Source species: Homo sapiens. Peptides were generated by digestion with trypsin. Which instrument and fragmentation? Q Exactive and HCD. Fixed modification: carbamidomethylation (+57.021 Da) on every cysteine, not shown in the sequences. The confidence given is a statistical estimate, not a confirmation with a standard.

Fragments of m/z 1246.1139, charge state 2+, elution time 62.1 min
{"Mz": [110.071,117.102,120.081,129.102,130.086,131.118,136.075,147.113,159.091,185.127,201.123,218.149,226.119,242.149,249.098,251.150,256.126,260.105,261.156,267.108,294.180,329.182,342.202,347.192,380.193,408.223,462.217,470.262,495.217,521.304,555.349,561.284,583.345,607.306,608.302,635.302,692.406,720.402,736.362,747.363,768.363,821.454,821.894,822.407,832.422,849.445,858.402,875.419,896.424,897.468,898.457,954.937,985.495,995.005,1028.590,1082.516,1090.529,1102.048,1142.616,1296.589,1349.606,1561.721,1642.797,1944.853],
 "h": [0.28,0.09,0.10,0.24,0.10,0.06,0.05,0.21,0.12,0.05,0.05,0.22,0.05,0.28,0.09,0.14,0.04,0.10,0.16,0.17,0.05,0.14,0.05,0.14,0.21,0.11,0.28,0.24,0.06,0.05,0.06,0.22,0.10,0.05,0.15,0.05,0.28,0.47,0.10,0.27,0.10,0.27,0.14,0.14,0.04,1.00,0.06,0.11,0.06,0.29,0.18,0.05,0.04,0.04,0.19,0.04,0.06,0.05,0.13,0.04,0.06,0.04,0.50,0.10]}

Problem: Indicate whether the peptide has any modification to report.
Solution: No.

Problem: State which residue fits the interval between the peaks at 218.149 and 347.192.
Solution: Subtraction gives 129.043, which matches the residue mass of glutamate (E) (129.043).

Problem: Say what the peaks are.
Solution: y1 +K (147.113) | y2 +A (218.149) | y3 +E (347.192) | y4 +D (462.217) | y5 +V (561.284) | y6 +W (747.363) | y7 +Q (875.419) | y11 (1349.606) | y14 +PPV (1642.797) | y14++ (821.894) | y16++ +HE (954.937) | b2 +LQ (242.149) | b4 +LD (470.262) | b5 +L (583.345) | b6 +H (720.402) | b7 +E (849.445) | b10 +PPV (1142.616) | y1-H2O (129.102) | y1-NH3 (130.086) | y2-NH3 (201.123) | y3-H2O (329.182) | y7-NH3 (858.402) | b7-NH3 (832.422) | a5 (555.349) | a6 (692.406) | a7 (821.454) | internal HE-H2O (249.098) | internal LH (251.150) | internal CV (260.105) | internal HE (267.108) | internal PPV (294.180) | internal LDL (342.202) | internal LHE (380.193) | internal DLHE (495.217) | Imm-H (110.071) | Imm-W (159.091)

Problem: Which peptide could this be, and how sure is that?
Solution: LQLDLHEPPVSQCVQWVDEAK [firm]

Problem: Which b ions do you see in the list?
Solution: b2, b4, b5, b6, b7 and b10.

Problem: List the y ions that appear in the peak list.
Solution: y1, y2, y3, y4, y5, y6, y7, y11, y14 and y16.

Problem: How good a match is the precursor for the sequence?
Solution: Error -3.2 ppm vs. calculated m/z 1246.1179.